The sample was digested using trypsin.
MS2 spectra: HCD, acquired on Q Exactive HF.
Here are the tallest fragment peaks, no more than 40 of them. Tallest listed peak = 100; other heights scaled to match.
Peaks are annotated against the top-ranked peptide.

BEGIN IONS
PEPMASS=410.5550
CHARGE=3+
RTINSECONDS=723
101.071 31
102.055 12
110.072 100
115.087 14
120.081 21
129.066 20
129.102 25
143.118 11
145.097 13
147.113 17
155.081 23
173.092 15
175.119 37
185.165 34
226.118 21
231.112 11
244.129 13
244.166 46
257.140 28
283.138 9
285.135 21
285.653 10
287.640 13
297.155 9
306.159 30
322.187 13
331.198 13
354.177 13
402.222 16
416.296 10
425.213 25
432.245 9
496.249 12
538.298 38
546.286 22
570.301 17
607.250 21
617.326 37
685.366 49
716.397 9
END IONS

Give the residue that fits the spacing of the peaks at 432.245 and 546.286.
The match is asparagine (N): gap 114.041, residue mass 114.043.

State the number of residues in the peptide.
Peptide length = 14 residues.

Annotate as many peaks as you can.
101.071 a2 | 129.066 b2 | 129.102 y1-H2O | 147.113 y1 | 226.118 internal AAT-H2O | 244.129 internal AAT | 244.166 y2 | 283.138 b4-H2O | 331.198 y3 | 354.177 b5-H2O | 425.213 b6-H2O | 432.245 y4 | 496.249 b7-H2O | 546.286 y5 | 617.326 y6 | 716.397 y7

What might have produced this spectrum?
GAATAAAVANTSPK
Probability: 99%
Other contenders: n/a

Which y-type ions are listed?
y1, y2, y3, y4, y5, y6 and y7.

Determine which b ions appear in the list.
b2.

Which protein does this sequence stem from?
Uncharacterized protein (CHLRE_09g392867v5, A0A2K3DCH9), residues 2957 to 2970 (not unique: other genes encoding it, 1).

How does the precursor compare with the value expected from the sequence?
The m/z calculates to 410.5543, so the error is +1.6 ppm.